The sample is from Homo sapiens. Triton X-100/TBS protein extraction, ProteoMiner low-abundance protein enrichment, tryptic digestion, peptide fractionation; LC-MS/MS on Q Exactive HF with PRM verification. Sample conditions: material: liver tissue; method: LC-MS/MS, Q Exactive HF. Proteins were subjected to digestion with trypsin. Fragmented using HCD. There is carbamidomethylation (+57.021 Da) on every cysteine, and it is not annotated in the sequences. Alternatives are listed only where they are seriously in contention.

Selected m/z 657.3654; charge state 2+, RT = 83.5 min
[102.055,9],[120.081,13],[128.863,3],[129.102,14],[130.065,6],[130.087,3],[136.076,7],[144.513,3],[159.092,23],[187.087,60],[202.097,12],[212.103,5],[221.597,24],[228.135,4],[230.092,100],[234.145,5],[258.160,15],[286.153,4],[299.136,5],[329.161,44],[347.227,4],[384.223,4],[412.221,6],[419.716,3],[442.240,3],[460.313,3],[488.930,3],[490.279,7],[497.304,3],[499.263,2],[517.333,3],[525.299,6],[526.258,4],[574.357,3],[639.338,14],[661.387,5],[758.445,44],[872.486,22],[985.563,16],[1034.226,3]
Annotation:
ion	m/z
y2 +SK	234.145
y3 +I	347.227
y4 +L	460.313
y5 +G	517.333
y6 +G	574.357
y7 +S	661.387
y8 +P	758.445
y9 +N	872.486
y10 +I	985.563
b1 +(+43.01)-W	230.092
b2 +V	329.161
b3 +I	442.240
y1-H2O	129.102
y1-NH3	130.087
a1	202.097
internal NP	212.103
internal IN	228.135
internal NPS	299.136
internal INPS	412.221
internal PSGGLI	525.299
imm(W)	159.092
Matches:
1. (+43.01)-WVINPSGGLISK (0.99)
PTMs: carbamylation on the N-terminus; Elemental formula: C60H96N16O17; Calculated monoisotopic mass: 1312.7139 Da; Intensity explained: 64%; From protein: Sterol carrier protein 2 (SCP2, P22307); Location: 342-353; Species: Homo sapiens; Observed mass: 1312.716 Da